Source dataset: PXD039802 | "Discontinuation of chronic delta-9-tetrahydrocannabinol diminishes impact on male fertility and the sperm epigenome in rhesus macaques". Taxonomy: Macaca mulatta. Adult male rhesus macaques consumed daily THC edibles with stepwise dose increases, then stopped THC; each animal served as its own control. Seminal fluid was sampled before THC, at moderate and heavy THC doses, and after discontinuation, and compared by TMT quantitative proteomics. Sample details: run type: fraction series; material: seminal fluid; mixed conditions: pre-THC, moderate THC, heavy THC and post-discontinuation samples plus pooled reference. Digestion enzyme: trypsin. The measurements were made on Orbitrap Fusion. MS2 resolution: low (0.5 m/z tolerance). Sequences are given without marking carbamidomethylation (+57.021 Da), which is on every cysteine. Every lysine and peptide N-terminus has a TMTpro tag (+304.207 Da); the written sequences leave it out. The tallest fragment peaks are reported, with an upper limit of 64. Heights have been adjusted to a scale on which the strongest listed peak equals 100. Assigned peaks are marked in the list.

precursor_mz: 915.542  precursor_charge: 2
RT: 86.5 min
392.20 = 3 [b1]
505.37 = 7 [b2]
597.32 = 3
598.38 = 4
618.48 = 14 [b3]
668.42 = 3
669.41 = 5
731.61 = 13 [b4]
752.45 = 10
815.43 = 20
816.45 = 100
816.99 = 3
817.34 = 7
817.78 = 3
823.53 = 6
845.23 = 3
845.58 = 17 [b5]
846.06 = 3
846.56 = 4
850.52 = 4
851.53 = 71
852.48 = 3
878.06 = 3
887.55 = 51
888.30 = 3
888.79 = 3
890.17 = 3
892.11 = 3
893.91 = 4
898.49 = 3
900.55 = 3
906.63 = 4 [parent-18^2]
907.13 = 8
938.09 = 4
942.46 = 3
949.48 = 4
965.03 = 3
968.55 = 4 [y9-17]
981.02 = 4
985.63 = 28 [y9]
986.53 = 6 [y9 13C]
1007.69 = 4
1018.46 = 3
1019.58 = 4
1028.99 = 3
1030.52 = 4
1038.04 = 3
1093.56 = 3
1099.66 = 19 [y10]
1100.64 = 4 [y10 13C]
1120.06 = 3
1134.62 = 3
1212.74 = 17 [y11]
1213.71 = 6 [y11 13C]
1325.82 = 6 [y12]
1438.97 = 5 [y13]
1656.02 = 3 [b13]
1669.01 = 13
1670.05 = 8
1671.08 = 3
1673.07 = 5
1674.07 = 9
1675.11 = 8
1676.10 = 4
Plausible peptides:
* SLILNPNNSTALLR (0.99)
Share of listed intensity explained: 27%
Backbone bonds with an ion: 6 of 13
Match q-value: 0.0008
Protein: Protein SGT1 homolog (SUGT1, F7FZ92)
Species: Macaca mulatta
Order taken from the database: P6-L13